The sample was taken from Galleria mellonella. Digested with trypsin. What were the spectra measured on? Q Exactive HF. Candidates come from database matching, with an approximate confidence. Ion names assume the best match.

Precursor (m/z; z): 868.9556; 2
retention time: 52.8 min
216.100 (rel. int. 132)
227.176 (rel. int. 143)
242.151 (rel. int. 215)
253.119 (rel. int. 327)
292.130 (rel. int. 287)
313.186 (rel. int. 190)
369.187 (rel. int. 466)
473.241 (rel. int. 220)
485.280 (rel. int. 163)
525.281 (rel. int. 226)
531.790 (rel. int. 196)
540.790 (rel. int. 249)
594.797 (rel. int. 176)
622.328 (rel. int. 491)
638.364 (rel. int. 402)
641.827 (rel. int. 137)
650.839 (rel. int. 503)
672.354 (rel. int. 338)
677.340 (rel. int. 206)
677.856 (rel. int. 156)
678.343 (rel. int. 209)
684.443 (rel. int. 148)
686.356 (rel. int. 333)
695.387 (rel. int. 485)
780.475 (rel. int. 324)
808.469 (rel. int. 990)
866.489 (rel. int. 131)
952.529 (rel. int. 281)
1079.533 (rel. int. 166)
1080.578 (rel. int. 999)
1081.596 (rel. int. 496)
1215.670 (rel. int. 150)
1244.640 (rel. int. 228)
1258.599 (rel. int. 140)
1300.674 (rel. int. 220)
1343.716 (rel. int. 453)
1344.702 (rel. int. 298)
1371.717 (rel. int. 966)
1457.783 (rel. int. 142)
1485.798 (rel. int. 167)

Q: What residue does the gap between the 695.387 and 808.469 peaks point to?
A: gap=113.082; residue=leucine or isoleucine (L/I); residue mass=113.084

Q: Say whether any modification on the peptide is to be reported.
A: No modifications to list.

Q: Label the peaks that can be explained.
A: 216.100 int(SQ); 242.151 int(GAL); 253.119 y2; 292.130 int(QY); 313.186 int(GALA); 369.187 b3; 525.281 b5; 531.790 b11-H2O++; 540.790 b11++; 622.328 b12++; 638.364 b6; 641.827 b13-H2O++; 650.839 b13++; 686.356 b14++; 695.387 b7; 780.475 a8; 808.469 b8; 952.529 b10; 1080.578 b11; 1300.674 b13; 1343.716 a14; 1371.717 b14

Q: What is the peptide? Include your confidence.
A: RPDGVLGIGSQYGALAY
Chance of being right: 99%

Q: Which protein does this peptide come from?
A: Apolipophorin (Q68YP1), residues 1042 to 1058; it is shared, with other genes numbering 1.